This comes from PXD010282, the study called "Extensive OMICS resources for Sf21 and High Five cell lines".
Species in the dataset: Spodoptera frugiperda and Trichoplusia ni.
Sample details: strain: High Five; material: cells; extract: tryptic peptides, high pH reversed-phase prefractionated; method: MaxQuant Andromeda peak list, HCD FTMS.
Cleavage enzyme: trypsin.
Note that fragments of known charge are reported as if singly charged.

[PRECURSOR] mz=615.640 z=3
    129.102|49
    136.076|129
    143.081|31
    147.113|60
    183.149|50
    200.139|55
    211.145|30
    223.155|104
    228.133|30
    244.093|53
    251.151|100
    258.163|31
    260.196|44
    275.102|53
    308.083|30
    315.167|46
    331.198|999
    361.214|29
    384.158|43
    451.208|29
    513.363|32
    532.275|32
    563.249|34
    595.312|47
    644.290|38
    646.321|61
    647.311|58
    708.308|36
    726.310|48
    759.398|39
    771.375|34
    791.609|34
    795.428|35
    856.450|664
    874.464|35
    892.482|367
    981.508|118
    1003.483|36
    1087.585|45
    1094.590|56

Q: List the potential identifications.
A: {"AGDVGYYVQPTVFSDVK": "confident, 99%"}

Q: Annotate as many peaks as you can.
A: y8 = 892.482; immonium Y = 136.076; y1 = 147.113; PTVFSD internal = 647.311; b3 = 244.093; y1-H2O = 129.102; b7 = 726.310; y5 = 595.312; GYY internal = 384.158; b7-H2O = 708.308; y8-H2O = 874.464; y7 = 795.428; b6 = 563.249; y3 = 361.214

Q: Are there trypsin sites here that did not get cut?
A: No missed sites.

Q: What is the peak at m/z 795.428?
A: Peak m/z 795.428 -> y7: the last 7 residues (TVFSDVK), charge 1+.